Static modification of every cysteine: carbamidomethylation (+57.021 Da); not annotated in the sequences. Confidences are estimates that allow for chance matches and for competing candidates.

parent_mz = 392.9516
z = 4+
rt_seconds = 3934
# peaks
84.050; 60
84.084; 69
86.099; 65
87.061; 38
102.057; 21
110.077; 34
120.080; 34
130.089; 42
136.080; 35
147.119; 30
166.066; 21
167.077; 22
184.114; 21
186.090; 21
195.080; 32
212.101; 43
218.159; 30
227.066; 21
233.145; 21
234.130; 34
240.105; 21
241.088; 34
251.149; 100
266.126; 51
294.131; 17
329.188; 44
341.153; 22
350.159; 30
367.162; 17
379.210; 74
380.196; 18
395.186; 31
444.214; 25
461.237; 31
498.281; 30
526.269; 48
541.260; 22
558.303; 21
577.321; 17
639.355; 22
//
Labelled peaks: y4 = 461.237, b2 +IH = 251.149, b3 +Q = 379.210, b4 +F = 526.269, b5 +L = 639.355, y3-H2O = 329.188, y4-NH3 = 444.214, y5-NH3 = 541.260, a4 = 498.281, immonium L/I = 86.099, immonium F = 120.080
Candidate sequences:
1. IHQFLEENPNEAK, 0.90
Calculated monoisotopic mass: 1567.7631 Da | Matched intensity: 36% | Protein match: DNA gyrase subunit B (gyrB, P55992) | Protein's organism: Helicobacter pylori | Observed mass: 1567.777 Da

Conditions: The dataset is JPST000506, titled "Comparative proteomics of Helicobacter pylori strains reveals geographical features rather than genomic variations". Conditions of this sample: organism: Helicobacter pylori. Proteolytic enzyme: trypsin.